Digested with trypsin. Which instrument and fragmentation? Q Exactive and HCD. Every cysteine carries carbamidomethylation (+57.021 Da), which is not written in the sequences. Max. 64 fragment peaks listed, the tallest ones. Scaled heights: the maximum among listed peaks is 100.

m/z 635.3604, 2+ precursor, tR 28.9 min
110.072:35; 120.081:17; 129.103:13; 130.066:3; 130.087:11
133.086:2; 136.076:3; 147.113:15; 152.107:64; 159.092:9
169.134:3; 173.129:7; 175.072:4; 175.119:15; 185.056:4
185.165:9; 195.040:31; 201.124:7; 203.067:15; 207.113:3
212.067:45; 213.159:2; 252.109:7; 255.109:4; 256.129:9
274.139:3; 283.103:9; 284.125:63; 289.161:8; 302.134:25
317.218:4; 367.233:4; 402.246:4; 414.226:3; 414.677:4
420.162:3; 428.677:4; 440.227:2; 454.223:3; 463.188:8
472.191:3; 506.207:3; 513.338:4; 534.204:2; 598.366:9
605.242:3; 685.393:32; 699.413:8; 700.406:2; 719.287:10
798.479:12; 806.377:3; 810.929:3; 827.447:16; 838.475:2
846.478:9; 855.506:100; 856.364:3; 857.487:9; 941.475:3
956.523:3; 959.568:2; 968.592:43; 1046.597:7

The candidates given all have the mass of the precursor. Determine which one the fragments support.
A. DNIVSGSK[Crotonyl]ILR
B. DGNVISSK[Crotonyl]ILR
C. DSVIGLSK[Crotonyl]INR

C.

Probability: 99%
Ion assignments:
175.119 y1
289.161 y2
402.246 y3
598.366 y4
685.393 y5
798.479 y6
855.506 y7
968.592 y8
203.067 b2
302.134 b3
838.475 y7-17
185.056 b2-18
284.125 b3-18
454.223 b5-18
175.072 a2
274.139 a3
173.129 internal LS-28
185.165 internal VI-28
201.124 internal LS
213.159 internal VI